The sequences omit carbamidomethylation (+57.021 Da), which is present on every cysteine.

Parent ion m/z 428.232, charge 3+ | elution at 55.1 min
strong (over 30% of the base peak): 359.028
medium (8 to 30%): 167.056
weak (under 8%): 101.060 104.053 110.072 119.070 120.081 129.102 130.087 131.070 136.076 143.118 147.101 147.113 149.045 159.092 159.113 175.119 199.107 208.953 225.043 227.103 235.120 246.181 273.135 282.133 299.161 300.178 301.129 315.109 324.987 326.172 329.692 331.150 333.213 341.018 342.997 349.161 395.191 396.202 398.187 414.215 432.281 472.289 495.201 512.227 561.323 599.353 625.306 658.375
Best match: NPHYLPEVSVK
Match probability: 99%
Runners-up: nothing close
Chemical formula: C59H91N15O17
Calculated monoisotopic mass: 1281.6717 Da
Backbone bonds with an ion: 8 of 10
Protein match: Dynein axonemal heavy chain 7 (CHLRE_05g244250v5, A0A2K3DSC5)
Location: 3364-3374
Protein's organism: Chlamydomonas reinhardtii
Order taken from the database: N1-H3
Fragment annotation: 110.072 (Imm-H); 129.102 (y1-H2O); 130.087 (y1-NH3); 136.076 (Imm-Y); 147.113 (y1); 246.181 (y2); 329.692 (y6 2+); 331.150 (b3-H2O); 333.213 (y3); 349.161 (b3); 432.281 (y4); 495.201 (b4-NH3); 512.227 (b4); 561.323 (y5); 625.306 (b5); 658.375 (y6)

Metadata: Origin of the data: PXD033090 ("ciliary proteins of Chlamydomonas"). This sample is of Chlamydomonas reinhardtii origin. The sample: strain: 21gr (CC-1690, mt+); genotype: wild type; material: cilia. The peptides result from digestion with trypsin. Which instrument and fragmentation? Q Exactive HF and HCD.